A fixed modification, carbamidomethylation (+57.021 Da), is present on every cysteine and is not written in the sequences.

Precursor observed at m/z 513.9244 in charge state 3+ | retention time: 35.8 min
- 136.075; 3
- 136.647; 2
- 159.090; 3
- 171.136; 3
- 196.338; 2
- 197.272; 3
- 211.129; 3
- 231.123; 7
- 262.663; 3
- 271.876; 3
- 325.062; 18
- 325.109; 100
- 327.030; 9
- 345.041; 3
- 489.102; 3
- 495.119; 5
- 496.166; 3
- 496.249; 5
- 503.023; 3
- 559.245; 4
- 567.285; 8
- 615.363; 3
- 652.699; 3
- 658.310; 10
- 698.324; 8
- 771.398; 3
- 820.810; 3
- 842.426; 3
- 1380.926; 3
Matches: {"TRDDAVIAMASAYR": "high, 90%"}
Mods: none
Calculated monoisotopic mass: 1538.7511 Da
Mass error: +0.2 ppm
Bonds covered: 6 of 13
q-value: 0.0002
Protein: Transcriptional regulator, TetR family protein (MSMEG_1397, A0QS95)
Neutral mass: 1538.751 Da
Residues the ladder does not order: T1-A5, S11-R14
Matched peaks:
- 136.075; 3 imm Y
- 136.647; 2 n/a
- 159.090; 3 n/a
- 171.136; 3 n/a
- 196.338; 2 n/a
- 197.272; 3 n/a
- 211.129; 3 n/a
- 231.123; 7 n/a
- 262.663; 3 n/a
- 271.876; 3 n/a
- 325.062; 18 n/a
- 325.109; 100 n/a
- 327.030; 9 n/a
- 345.041; 3 n/a
- 489.102; 3 n/a
- 495.119; 5 n/a
- 496.166; 3 n/a
- 496.249; 5 y(4)
- 503.023; 3 n/a
- 559.245; 4 b(5)
- 567.285; 8 y(5)
- 615.363; 3 n/a
- 652.699; 3 n/a
- 658.310; 10 b(6)
- 698.324; 8 y(6)
- 771.398; 3 b(7)
- 820.810; 3 n/a
- 842.426; 3 b(8)
- 1380.926; 3 n/a

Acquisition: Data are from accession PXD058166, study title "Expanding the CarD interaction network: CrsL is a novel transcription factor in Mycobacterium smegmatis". The sample was taken from Mycolicibacterium smegmatis. Recorded for this sample: material: cells; genotype: CarD-FLAG; treatment: anhydrotetracycline induction; dose: 1 ng/mL anhydrotetracycline; time: stationary phase (24 h); medium: Middlebrook 7H9 with 0.2% glycerol and 0.05% Tween 80; extract: anti-FLAG immunoprecipitation eluate. The sample was digested using trypsin. Instrument: Orbitrap Fusion Lumos (fragmentation by HCD).